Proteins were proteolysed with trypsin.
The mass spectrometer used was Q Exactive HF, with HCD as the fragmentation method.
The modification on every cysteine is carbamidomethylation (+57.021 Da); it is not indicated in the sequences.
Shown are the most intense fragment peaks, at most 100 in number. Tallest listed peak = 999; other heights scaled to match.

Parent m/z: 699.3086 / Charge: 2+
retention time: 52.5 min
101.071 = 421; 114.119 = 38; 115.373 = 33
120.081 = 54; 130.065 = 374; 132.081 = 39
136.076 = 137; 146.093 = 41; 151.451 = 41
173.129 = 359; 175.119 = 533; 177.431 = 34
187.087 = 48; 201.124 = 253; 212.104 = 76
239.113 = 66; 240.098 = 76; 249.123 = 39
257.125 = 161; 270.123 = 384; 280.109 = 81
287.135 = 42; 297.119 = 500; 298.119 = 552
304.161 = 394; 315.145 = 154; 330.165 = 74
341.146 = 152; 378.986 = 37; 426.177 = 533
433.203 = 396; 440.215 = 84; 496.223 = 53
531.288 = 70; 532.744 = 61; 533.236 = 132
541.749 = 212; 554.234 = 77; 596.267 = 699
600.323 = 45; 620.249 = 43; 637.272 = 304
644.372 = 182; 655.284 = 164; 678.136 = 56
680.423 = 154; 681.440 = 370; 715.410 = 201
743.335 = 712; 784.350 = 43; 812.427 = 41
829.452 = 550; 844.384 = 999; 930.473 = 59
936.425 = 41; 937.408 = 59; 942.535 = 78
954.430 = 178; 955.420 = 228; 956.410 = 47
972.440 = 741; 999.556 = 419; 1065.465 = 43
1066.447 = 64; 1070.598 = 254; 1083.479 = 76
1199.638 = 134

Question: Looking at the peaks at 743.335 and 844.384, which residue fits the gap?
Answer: Gap: 101.049 | Match: threonine (T) | Residue mass: 101.048

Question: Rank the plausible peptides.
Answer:
1. (pyro)-QWQQTFYEER, probability 99%

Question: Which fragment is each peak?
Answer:
- 101.07: Q immonium
- 120.08: F immonium
- 136.08: Y immonium
- 175.12: y1
- 249.12: int TF
- 257.13: int QQ
- 270.12: a2
- 280.11: b2-H2O
- 287.14: y2-NH3
- 298.12: b2
- 304.16: y2
- 315.15: int WQ
- 426.18: b3
- 433.20: y3
- 541.75: y8-H2O++
- 554.23: b4
- 596.27: y4
- 637.27: b5-H2O
- 655.28: b5
- 743.34: y5
- 844.38: y6
- 954.43: y7-H2O
- 955.42: y7-NH3
- 972.44: y7
- 1083.48: y8-NH3

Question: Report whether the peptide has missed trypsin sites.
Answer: There are none.

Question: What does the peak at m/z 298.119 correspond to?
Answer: At m/z 298.119 the ion is b2, which denotes the first 2 residues (QW), charge 1+.

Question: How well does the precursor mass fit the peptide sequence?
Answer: Against the calculated m/z of 699.3097, the error is -1.5 ppm.

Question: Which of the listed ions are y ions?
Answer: y1, y2, y3, y4, y5, y6 and y7.